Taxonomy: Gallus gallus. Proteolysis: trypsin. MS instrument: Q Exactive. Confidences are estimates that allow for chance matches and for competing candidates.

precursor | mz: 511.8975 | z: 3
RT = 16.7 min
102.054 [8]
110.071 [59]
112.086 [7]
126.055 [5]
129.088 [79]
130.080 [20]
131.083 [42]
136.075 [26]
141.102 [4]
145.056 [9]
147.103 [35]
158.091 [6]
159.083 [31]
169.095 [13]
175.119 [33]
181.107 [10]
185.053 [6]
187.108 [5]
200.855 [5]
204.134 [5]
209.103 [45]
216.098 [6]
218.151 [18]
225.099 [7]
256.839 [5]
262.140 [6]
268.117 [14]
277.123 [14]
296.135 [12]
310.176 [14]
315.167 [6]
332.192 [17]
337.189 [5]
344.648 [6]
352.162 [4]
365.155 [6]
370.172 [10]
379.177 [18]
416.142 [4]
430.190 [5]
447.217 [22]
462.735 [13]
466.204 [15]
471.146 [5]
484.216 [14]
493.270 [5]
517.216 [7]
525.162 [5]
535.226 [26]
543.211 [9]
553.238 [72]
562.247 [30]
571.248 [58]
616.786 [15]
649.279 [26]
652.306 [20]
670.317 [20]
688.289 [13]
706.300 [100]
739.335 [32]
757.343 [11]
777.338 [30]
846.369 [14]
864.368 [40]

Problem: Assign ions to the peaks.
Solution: 110.071 -> immonium H, 169.095 -> int(SV-H2O), 181.107 -> a2, 187.108 -> int(SV), 209.103 -> b2, 216.098 -> int(SAG), 218.151 -> y2, 277.123 -> b6-H2O(2+), 296.135 -> b3, 315.167 -> y3-NH3, 332.192 -> y3, 344.648 -> y7-H2O(2+), 365.155 -> b4-H2O, 370.172 -> b8-H2O(2+), 379.177 -> b8(2+), 416.142 -> int(N(deam)DNA), 430.190 -> y4-NH3, 447.217 -> y4, 466.204 -> b5-H2O, 484.216 -> b5, 535.226 -> b12-H2O(2+), 553.238 -> b6-H2O, 562.247 -> y5, 571.248 -> b6, 649.279 -> y6, 652.306 -> b7-H2O, 670.317 -> b7, 688.289 -> y7-H2O, 706.300 -> y7, 739.335 -> b8-H2O, 757.343 -> b8, 777.338 -> y8, 846.369 -> y9-H2O, 864.368 -> y9

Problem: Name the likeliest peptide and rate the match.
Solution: HASSTSVSAGSN(deam)DNAK
Confidence: confident

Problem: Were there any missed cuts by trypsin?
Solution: Count: 0.

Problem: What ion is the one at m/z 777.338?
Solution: m/z 777.338 is assigned as y8, that is, the last 8 residues (AGSNDNAK), charge 1+.

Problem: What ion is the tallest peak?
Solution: m/z 706.300 is y7: the last 7 residues (GSNDNAK), charge 1+.

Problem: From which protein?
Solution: Glutaredoxin-3 (GLRX3, A0A8V0X242), residues 108 to 123.